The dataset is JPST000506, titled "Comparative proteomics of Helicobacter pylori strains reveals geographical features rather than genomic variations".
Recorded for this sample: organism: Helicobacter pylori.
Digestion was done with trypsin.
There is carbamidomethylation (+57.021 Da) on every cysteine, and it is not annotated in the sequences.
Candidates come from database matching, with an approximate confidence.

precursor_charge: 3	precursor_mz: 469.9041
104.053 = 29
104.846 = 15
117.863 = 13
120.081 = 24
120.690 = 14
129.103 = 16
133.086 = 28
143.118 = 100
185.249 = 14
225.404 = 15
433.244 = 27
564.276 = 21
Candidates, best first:
* GISDLMNLMSQAK - tentative
Neutral mass: 1406.690 Da
Matched peaks:
433.244,y4
564.276,y5
129.103,y1-H2O
143.118,a2
104.053,imm. M